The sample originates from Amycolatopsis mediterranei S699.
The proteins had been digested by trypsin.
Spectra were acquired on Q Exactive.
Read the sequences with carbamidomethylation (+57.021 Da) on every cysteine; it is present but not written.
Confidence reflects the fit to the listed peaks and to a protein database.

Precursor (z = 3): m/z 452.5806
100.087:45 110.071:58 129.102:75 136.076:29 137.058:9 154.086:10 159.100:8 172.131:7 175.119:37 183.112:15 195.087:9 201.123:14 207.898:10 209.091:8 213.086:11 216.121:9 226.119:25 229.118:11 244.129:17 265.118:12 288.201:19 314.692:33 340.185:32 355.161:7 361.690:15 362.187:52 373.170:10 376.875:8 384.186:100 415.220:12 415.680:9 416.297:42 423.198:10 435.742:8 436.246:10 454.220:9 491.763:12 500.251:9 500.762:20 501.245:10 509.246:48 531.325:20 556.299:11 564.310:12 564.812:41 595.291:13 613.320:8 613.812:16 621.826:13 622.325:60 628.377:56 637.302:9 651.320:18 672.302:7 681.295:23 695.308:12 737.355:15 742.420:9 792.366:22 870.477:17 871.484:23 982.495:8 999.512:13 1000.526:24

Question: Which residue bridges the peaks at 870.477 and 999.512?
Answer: Subtraction gives 129.035, which matches the residue mass of glutamate (E) (129.043).

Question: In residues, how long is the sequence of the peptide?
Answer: 12 residues long.

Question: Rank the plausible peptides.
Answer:
1. IDKEGANPDKIR: 99%

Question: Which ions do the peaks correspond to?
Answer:
| m/z | ion |
|---|---|
| 628.377 | y5 |
| 416.297 | y3 |
| 175.119 | y1 |
| 314.692 | y5^2 |
| 340.185 | b3-NH3 |
| 531.325 | y4 |
| 288.201 | y2 |
| 870.477 | y8 |
| 201.123 | a2 |
| 999.512 | y9 |
| 621.826 | y11^2 |
| 564.310 | y10^2 |
| 229.118 | b2 |
| 373.170 | int(DKE) |
| 742.420 | y6 |
| 982.495 | y9-NH3 |
| 435.742 | y8^2 |
| 355.161 | int(DKE-H2O) |